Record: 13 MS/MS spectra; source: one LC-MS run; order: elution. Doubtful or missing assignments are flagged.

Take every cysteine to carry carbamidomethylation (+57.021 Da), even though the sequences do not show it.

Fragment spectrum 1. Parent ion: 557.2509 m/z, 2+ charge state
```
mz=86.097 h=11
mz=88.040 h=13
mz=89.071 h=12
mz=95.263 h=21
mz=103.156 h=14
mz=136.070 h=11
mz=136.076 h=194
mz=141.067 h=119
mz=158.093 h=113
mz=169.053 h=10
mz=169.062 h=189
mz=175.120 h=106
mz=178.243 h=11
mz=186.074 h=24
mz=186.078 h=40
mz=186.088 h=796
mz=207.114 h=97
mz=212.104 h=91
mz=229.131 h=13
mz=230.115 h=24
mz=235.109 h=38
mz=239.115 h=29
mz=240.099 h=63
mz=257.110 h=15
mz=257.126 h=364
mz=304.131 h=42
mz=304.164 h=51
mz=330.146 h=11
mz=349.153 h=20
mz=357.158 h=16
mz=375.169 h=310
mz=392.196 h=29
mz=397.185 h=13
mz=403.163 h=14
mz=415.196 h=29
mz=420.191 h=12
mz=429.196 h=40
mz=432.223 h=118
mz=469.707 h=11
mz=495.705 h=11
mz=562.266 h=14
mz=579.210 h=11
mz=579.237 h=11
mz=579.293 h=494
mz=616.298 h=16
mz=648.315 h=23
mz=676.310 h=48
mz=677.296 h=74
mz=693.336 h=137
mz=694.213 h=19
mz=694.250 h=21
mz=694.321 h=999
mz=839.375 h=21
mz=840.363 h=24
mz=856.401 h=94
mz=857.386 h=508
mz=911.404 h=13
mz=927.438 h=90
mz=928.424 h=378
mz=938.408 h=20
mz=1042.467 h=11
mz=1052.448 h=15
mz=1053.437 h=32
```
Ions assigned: y1 +R (175.120), y2 +E (304.164), y3 +Q (432.223), y4 +F (579.293), y5 +N[+0.9840] (694.321), y6 +Y (857.386), y6^2+ (429.196), y7 +A (928.424), y8 +N (1042.467), b2 +AN (186.088), b3 +A (257.126), b4 +Y (420.191), y3-17 (415.196), y4-17 (562.266), y5-18 (676.310), y5-17 (677.296), y6-18 (839.375), y6-17 (840.363), y7-17 (911.404), b2-17 (169.062), b3-18 (239.115), b3-17 (240.099), b4-17 (403.163), a2 (158.093), a3 (229.131), a4 (392.196), int AY-28 (207.114), int AY (235.109), int NAY (349.153), Y immonium (136.076)
Sequence: ANAYN[+0.9840]FQER (99%)
PTMs: deamidation on N5
Cleavages seen: 8 of 8
Measured neutral mass: 1112.487 Da

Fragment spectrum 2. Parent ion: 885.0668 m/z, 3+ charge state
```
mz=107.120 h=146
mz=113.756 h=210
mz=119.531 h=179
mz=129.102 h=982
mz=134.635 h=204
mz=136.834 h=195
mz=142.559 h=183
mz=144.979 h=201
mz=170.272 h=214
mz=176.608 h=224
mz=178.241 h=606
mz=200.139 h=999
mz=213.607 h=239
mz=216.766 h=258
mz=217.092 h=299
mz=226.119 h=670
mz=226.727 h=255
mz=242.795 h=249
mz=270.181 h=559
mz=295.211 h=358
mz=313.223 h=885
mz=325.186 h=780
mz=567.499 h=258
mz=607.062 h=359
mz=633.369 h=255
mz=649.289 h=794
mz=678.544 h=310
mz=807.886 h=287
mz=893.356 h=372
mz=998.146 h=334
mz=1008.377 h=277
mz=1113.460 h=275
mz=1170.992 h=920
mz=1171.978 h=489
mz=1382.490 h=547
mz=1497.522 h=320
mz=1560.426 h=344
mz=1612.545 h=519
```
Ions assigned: y6 (649.289), y8 +ED (893.356), y9 +D (1008.377), y13 (1382.490), y14 +N[+0.9840] (1497.522), y15 +D (1612.545), y21^2+ (1170.992), b2 +AK (200.139), b3 +L (313.223), y20-18^2+ (1113.460), b3-18 (295.211), int PQ (226.119), int PQV (325.186)
Sequence: AKLPQVIYKDN[+0.9840]SGDDDEDSGNSER (85%); alternatively anything else (15%)
PTMs: deamidation on N11
Cleavages seen: 8 of 23
Measured neutral mass: 2652.179 Da

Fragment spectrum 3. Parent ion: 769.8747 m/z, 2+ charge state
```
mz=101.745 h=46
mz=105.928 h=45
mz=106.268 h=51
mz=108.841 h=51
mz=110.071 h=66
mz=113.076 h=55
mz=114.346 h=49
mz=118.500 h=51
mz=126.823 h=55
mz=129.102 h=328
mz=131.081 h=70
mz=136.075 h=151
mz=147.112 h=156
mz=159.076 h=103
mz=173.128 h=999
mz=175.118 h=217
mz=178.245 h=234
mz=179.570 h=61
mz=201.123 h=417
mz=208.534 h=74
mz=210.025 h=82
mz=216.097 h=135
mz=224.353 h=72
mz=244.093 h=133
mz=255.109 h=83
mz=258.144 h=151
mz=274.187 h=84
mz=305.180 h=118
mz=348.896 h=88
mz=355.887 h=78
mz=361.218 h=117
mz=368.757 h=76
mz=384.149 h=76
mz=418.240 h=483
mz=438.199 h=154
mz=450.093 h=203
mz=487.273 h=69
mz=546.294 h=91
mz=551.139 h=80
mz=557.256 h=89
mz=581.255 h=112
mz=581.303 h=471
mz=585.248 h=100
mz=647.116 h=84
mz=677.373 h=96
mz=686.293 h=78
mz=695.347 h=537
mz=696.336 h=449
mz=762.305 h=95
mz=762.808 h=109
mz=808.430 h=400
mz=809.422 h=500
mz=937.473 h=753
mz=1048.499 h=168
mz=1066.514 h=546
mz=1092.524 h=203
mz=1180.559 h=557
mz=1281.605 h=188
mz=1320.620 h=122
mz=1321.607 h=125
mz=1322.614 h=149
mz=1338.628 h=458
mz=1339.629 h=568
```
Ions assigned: y1 +R (175.118), y2 +V (274.187), y3 +S (361.218), y4 +G (418.240), y5 +Y (581.303), y6 +N (695.347), y7 +L (808.430), y8 +Q[+0.9840] (937.473), y9 +E (1066.514), y10 +N (1180.559), y11 +T (1281.605), y12 +G (1338.628), b2 +SL (201.123), b3 +G (258.144), y9-18 (1048.499), y12-18 (1320.620), y12-17 (1321.607), b6-17 (585.248), a2 (173.128), int GT-28 (131.081), int GT (159.076), int TN (216.097), int NE (244.093), Y immonium (136.075), y12-17 isotope (1322.614), y12 isotope (1339.629)
Sequence: SLGTNEQ[+0.9840]LNYGSVR (80%); alternatively SLGTNEQLN[+0.9840]YGSVR (15%)
Measured neutral mass: 1537.735 Da

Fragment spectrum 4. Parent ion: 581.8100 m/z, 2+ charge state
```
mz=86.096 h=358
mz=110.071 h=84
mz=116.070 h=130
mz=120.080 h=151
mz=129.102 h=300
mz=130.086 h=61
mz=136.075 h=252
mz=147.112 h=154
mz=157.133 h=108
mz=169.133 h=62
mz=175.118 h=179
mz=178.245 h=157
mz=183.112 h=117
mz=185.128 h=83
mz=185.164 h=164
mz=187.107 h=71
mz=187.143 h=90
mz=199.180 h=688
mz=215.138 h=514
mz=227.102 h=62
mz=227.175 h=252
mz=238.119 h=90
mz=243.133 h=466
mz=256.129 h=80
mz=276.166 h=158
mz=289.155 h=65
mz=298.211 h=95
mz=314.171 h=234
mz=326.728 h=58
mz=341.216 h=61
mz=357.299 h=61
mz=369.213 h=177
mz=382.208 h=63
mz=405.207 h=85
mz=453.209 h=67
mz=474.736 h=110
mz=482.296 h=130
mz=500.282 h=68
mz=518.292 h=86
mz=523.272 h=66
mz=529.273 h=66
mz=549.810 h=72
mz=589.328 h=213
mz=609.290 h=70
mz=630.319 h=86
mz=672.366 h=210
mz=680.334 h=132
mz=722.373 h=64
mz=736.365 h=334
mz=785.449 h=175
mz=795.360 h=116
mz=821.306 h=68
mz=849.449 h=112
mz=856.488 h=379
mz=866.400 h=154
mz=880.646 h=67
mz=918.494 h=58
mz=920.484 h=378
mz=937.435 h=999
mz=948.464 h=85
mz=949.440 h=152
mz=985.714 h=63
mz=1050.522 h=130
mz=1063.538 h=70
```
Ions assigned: y1 +R (175.118), y2 +T (276.166), y3 +E (405.207), y4 +I (518.292), y5 +A (589.328), y6 +M[+15.9949] (736.365), y7 +I (849.449), y8 +A (920.484), y9 +E[+14.0157] (1063.538), b2 +VE[+14.0157] (243.133), b3 +A (314.171), y4-18 (500.282), y6-64 (672.366), y7-64 (785.449), y8-64 (856.488), y9-18^2+ (523.272), a2 (215.138), p-64^2+ (549.810), L/I immonium (86.096)
Sequence: VE[+14.0157]AIM[+15.9949]AIETR (90%)
PTMs: methylation on E2 and oxidation on M5
Cleavages seen: 9 of 9
Measured neutral mass: 1161.605 Da

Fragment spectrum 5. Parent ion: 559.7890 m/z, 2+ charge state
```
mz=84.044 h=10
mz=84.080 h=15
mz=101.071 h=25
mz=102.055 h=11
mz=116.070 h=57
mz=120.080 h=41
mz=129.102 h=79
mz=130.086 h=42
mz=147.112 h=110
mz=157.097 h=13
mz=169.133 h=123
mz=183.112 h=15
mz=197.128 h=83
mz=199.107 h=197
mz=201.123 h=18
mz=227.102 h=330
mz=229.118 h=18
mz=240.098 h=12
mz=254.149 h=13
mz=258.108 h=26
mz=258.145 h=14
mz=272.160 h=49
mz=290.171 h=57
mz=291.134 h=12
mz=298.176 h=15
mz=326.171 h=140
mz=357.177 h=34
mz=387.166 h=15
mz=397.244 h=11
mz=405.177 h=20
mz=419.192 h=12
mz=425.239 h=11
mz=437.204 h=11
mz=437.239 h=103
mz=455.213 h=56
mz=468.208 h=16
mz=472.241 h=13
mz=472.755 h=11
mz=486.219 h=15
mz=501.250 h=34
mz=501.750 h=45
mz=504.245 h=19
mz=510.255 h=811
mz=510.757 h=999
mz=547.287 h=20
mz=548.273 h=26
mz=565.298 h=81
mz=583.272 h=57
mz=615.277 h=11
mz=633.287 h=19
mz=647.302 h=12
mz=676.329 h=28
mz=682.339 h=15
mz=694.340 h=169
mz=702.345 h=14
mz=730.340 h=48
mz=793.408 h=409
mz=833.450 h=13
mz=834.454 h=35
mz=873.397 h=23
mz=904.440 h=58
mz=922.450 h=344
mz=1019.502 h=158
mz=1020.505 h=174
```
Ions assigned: y1 +K (147.112), y2 +E[+14.0157] (290.171), y3 +F (437.239), y4 +Q (565.298), y5 +E (694.340), y6 +V (793.408), y7 +E (922.450), y8 +P (1019.502), y8^2+ (510.255), b2 +VP (197.128), b3 +E (326.171), b4 +V (425.239), b6 +EQ (682.339), y1-18 (129.102), y1-17 (130.086), y2-18 (272.160), y4-18 (547.287), y4-17 (548.273), y5-18 (676.329), y7-18 (904.440), y8-18^2+ (501.250), a2 (169.133), a3 (298.176), a4 (397.244), int PE-28 (199.107), int EV-28 (201.123), int PE (227.102), int EV (229.118), int EQ-18 (240.098), int EQ (258.108), int FE[+14.0157] (291.134), int VEQ (357.177), int EQF-18 (387.166), int EQF (405.177), int QFE[+14.0157] (419.192), int PEVE (455.213), int EVEQ (486.219), int VEQF (504.245), int PEVEQ (583.272), int PEVEQF (730.340), E-18 immonium (84.044), K-17 immonium (84.080), Q immonium (101.071), E immonium (102.055), F immonium (120.080), y8^2+ isotope (510.757), y8 isotope (1020.505)
Sequence: VPEVEQFE[+14.0157]K (90%)
PTMs: methylation on E8
Cleavages seen: 8 of 8
Measured neutral mass: 1117.563 Da

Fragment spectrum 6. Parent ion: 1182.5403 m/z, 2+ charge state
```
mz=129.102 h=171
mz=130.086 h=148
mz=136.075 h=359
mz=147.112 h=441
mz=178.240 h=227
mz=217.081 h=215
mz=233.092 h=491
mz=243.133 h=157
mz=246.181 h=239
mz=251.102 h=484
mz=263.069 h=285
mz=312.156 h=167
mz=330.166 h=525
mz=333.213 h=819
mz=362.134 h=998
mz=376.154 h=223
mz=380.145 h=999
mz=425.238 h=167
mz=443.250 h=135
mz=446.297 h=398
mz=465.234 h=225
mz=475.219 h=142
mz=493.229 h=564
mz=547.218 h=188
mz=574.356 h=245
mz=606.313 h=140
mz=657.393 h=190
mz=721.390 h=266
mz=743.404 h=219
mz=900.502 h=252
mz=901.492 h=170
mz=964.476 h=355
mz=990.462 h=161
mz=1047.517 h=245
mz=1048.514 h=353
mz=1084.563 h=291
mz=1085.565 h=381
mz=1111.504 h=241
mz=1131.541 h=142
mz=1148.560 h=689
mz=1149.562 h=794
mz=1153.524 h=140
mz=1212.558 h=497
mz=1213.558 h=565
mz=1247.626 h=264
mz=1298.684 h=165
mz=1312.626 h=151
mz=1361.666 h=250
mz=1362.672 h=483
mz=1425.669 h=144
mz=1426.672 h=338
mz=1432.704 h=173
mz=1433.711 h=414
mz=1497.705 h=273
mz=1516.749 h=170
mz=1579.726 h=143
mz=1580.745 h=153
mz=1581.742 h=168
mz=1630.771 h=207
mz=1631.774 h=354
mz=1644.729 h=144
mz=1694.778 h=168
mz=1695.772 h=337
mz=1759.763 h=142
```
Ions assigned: y1 +K (147.112), y2 +V (246.181), y3 +S (333.213), y4 +L (446.297), y5 +Q (574.356), y9 (1111.504), y10 +T (1212.558), y12 +NV (1425.669), b2 +YS (251.102), b3 +E (380.145), b4 +L (493.229), b5 +L (606.313), y1-18 (129.102), y1-17 (130.086), y15-64 (1694.778), b2-18 (233.092), b3-18 (362.134), b4-18 (475.219), a4 (465.234), int SEL-18 (312.156), int SEL (330.166), int LDM[+15.9949] (376.154), int SELL (443.250), Y immonium (136.075), y10 isotope (1213.558), y15-64 isotope (1695.772)
Sequence: YSELLDM[+15.9949]ANVTMNEM[+31.9898]QLSVK (45%); alternatively YSELLDM[+15.9949]ANVTM[+31.9898]NEMQLSVK (40%)
Measured neutral mass: 2363.066 Da

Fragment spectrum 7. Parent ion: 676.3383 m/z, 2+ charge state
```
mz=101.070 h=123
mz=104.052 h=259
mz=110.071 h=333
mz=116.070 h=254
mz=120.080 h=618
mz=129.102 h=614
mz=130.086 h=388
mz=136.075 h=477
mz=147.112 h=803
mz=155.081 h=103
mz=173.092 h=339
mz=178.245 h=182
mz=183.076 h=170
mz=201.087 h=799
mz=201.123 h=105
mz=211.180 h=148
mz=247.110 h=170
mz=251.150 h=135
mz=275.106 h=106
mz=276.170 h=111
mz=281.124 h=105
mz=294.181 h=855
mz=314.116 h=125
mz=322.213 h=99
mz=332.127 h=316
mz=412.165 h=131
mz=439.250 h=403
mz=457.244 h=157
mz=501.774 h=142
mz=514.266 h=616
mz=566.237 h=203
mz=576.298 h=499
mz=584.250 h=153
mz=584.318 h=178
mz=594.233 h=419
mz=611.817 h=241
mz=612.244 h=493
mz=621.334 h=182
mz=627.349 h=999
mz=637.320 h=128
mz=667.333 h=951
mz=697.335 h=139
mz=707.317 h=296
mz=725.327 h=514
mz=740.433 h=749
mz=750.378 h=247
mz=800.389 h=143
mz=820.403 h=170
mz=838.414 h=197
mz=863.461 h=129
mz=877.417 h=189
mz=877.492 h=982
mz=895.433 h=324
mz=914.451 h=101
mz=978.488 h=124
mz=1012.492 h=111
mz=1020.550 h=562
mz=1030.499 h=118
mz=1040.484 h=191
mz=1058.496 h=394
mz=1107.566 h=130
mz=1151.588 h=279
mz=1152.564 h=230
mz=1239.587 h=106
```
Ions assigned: y1 +K (147.112), y2 +F (294.181), y3 +Y (457.244), y4 +G (514.266), y5 +L (627.349), y6 +I (740.433), y7 +H (877.492), y7^2+ (439.250), y8 +E[+14.0157] (1020.550), y9 +M (1151.588), y9^2+ (576.298), y10^2+ +A (611.817), b2 +EA (201.087), b3 +M (332.127), b5 +E[+14.0157]H (612.244), b6 +I (725.327), b7 +L (838.414), b8 +G (895.433), b9 +Y (1058.496), y1-18 (129.102), y1-17 (130.086), y2-18 (276.170), y8-18^2+ (501.774), b2-18 (183.076), b3-18 (314.116), b5-18 (594.233), b6-18 (707.317), b7-18 (820.403), b8-18 (877.417), b9-18 (1040.484), a2 (173.092), a5 (584.250), a6 (697.335), a9 (1030.499), p-18^2+ (667.333), int ME[+14.0157]-28 (247.110), int HI (251.150), int ME[+14.0157] (275.106), int E[+14.0157]H (281.124), int ME[+14.0157]H (412.165), M immonium (104.052), H immonium (110.071), F immonium (120.080), Y immonium (136.075)
Sequence: EAME[+14.0157]HILGYFK (90%)
PTMs: methylation on E4
Cleavages seen: 10 of 10
Measured neutral mass: 1350.662 Da

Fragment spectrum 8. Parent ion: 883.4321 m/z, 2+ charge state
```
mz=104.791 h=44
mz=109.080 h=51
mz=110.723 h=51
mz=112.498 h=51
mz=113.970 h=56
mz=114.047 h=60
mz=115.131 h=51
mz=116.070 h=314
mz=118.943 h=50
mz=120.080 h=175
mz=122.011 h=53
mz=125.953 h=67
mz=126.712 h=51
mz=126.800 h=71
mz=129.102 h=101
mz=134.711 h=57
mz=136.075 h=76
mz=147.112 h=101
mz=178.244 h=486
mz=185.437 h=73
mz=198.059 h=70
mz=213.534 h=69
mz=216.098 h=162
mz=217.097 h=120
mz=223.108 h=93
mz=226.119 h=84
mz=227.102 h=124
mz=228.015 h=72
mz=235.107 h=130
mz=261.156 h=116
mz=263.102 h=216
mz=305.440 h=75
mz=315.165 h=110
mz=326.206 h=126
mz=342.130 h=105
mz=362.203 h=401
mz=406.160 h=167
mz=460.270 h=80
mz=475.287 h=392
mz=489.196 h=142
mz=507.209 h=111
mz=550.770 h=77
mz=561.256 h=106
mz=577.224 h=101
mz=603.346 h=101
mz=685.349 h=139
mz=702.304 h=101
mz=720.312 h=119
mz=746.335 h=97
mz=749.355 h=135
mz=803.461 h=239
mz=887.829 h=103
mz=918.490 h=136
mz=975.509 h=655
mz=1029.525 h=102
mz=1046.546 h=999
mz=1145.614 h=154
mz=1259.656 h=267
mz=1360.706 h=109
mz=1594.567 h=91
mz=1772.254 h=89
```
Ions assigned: y1 +K (147.112), y2 +N (261.156), y3 +T (362.203), y4 +L (475.287), y5 +Q (603.346), y7 +SL (803.461), y8 +D (918.490), y9 +G (975.509), y10 +A (1046.546), y11 +V (1145.614), y12 +N (1259.656), y13 +T (1360.706), b2 +FD (263.102), b3 +E[+14.0157] (406.160), b4 +T (507.209), b6 +NV (720.312), y1-18 (129.102), y10-17 (1029.525), b4-18 (489.196), b6-18 (702.304), a2 (235.107), int TN (216.098), int TNV (315.165), F immonium (120.080)
Sequence: FDE[+14.0157]TNVAGDSLQLTNK (90%)
PTMs: methylation on E3
Cleavages seen: 13 of 15
Measured neutral mass: 1764.850 Da

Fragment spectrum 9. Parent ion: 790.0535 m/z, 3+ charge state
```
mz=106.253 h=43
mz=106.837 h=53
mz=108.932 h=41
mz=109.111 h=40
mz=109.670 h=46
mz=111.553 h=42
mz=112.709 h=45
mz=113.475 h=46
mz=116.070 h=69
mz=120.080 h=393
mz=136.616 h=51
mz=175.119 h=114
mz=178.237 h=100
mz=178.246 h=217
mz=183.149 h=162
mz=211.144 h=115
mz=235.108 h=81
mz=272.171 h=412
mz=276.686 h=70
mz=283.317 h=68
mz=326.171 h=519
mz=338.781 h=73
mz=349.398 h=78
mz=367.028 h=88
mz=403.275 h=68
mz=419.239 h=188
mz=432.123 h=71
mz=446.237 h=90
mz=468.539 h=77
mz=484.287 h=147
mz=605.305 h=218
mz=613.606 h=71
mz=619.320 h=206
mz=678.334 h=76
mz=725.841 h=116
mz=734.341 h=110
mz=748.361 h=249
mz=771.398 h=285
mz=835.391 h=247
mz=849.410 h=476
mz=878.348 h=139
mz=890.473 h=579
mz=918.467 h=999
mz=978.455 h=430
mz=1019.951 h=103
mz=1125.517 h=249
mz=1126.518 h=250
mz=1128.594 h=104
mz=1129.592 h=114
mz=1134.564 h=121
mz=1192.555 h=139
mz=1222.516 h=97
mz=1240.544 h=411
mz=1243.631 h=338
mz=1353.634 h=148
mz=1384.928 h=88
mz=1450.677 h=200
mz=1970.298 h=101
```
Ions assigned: y1 +R (175.119), y2 +P (272.171), y3 +F (419.239), y5 +GE (605.305), y6 +E[+14.0157] (748.361), y7 +T (849.410), y8 +E (978.455), y9 +F (1125.517), y10 +D (1240.544), y11 +L (1353.634), y12 +P (1450.677), y12^2+ (725.841), b4 (484.287), b7 +ETG (771.398), b8 +F (918.467), b10 +PL (1128.594), b11 +D (1243.631), a8 (890.473), int PL-28 (183.149), int PL (211.144), int PLD (326.171), F immonium (120.080), y9 isotope (1126.518), b10 isotope (1129.592)
Sequence: IVRDETGFPLDFETE[+14.0157]GEFPR (45%); alternatively IVRDETGFPLDFETEGE[+14.0157]FPR (40%); alternatively anything else (15%)
Measured neutral mass: 2367.139 Da

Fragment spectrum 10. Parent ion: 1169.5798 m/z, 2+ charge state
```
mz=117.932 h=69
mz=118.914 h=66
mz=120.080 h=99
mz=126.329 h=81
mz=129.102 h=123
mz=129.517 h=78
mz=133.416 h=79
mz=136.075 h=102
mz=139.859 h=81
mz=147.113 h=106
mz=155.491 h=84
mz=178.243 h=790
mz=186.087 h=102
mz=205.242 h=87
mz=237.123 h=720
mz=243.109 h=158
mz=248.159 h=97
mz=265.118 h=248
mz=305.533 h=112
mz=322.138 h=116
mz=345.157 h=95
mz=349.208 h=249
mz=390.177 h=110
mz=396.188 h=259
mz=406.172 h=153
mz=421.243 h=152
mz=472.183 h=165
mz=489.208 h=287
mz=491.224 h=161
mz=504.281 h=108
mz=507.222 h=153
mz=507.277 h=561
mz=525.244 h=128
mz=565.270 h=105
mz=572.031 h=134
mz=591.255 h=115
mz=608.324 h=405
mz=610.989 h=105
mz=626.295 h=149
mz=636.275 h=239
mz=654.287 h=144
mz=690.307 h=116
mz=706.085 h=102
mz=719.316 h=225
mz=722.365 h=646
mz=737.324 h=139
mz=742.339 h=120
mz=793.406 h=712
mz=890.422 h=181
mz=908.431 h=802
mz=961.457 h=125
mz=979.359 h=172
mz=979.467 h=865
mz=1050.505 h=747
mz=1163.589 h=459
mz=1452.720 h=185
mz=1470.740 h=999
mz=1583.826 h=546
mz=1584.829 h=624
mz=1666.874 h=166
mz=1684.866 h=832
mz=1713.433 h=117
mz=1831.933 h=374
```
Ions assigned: y1 +K (147.113), y2 +T (248.159), y3 +T (349.208), y5 +GT (507.277), y6 +T (608.324), y7 +N (722.365), y8 +A (793.406), y9 +D (908.431), y10 +A (979.467), y11 +A (1050.505), y12 +L (1163.589), y15 +D[-18.0106]LP (1470.740), y16 +I (1583.826), y17 +T (1684.866), y18 +F (1831.933), b2 +TY (265.118), b3 +G (322.138), b5 +GQ (507.222), b6 +F (654.287), y1-18 (129.102), y9-18 (890.422), y10-18 (961.457), y15-18 (1452.720), y17-18 (1666.874), b5-18 (489.208), b6-18 (636.275), b7-18 (737.324), a2 (237.123), a6 (626.295), int GQ (186.087), int GGQ (243.109), int GGQF (390.177), int YGGQ (406.172), int ID[-18.0106]LP (421.243), F immonium (120.080), Y immonium (136.075), y16 isotope (1584.829)
Sequence: TYGGQFTID[-18.0106]LPLAADANTGTTTK (85%); alternatively anything else (15%)
PTMs: dehydration on D9
Cleavages seen: 17 of 22
Measured neutral mass: 2337.145 Da

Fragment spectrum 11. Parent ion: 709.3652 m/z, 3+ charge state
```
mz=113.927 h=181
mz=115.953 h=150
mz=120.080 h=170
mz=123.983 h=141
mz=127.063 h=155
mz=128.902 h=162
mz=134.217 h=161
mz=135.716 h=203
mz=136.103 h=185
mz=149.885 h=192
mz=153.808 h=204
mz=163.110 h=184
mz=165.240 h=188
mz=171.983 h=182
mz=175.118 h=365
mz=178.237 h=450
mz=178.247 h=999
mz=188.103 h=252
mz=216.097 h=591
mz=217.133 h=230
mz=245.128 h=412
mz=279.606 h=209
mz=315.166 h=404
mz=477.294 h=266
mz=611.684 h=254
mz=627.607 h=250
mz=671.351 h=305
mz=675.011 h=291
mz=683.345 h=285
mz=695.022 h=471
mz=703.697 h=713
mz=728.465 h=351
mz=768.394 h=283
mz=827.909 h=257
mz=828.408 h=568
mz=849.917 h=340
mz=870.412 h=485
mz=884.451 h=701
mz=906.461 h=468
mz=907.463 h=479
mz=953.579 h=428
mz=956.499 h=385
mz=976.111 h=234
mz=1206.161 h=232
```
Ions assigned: y1 +R (175.118), y6 (728.465), y8 +PQ (953.579), y8^2+ (477.294), y13^2+ (768.394), y14^2+ +Y (849.917), y15^2+ +L (906.461), y17^3+ +TV (671.351), b2 +NT (216.097), b3 +V (315.166), a2 (188.103), p-17^3+ (703.697)
Sequence: NTVLYSETINPQIVEVLR plus a potassium ion in place of a proton (+37.956 Da), site not determined (40%); alternatively anything else (60%)
Measured neutral mass: 2125.074 Da

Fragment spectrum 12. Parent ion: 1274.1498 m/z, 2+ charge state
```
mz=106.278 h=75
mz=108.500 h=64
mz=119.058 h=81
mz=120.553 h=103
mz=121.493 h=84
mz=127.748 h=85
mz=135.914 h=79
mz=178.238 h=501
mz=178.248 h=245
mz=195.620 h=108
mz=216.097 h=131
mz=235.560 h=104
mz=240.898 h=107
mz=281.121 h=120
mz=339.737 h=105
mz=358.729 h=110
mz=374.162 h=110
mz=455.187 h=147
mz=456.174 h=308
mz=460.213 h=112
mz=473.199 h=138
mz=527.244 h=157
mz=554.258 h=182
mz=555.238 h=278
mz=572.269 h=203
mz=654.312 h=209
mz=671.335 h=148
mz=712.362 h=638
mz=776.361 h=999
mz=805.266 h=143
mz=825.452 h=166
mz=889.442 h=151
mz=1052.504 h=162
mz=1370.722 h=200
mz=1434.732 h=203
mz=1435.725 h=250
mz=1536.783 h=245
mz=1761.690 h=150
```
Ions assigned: y7 (776.361), y8 +L (889.442), y9 +Y (1052.504), y13 (1434.732), b2 +QS (216.097), b5 +AAD (473.199), b6 +V (572.269), b7 +V (671.335), y7-64 (712.362), y13-64 (1370.722), b5-18 (455.187), b5-17 (456.174), b6-18 (554.258), b6-17 (555.238), b7-17 (654.312), y13 isotope (1435.725)
Sequence: QSAADVVLDITPTAIYLPQM[+15.9949]GGE[+14.0157]K (35%); alternatively anything else (65%)
Measured neutral mass: 2546.285 Da

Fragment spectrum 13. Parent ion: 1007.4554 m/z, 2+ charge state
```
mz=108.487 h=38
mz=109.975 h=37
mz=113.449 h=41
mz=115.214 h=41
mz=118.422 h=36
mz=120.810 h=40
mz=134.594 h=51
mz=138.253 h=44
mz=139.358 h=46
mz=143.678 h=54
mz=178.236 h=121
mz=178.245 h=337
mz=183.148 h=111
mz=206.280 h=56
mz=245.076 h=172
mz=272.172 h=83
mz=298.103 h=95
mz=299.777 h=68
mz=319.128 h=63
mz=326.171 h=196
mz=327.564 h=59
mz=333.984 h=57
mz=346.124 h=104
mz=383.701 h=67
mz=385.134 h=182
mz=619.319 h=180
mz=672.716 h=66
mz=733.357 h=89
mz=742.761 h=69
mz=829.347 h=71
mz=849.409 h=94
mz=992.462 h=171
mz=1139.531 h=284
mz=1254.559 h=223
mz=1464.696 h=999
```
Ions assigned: y2 +PR (272.172), y5 +GE[+14.0157]F (619.319), y7 +TE (849.409), y8 +E[+14.0157] (992.462), y9 +F (1139.531), y10 +D (1254.559), y12 +PL (1464.696), b2 +DE (245.076), b3 +T (346.124), b4-18 (385.134), int PLD (326.171)
Sequence: DETGFPLDFE[+14.0157]TEGE[+14.0157]FPR (85%); alternatively anything else (15%)
PTMs: methylation on E10 and methylation on E14
Cleavages seen: 9 of 16
Measured neutral mass: 2012.896 Da

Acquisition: The sample was prepared from Prevotella intermedia ATCC 25611 = DSM 20706. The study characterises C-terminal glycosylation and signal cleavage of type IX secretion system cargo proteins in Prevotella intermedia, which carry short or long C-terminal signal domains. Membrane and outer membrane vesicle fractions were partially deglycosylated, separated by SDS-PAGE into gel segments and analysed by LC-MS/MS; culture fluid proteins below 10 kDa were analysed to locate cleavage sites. Recorded for this sample: strain: ATCC 25611; medium: brain-heart infusion and tryptic soy broth with hemin, vitamin K and cysteine; time: 24 h growth. Proteins were digested with trypsin. Which instrument and fragmentation? Orbitrap Fusion Lumos and HCD.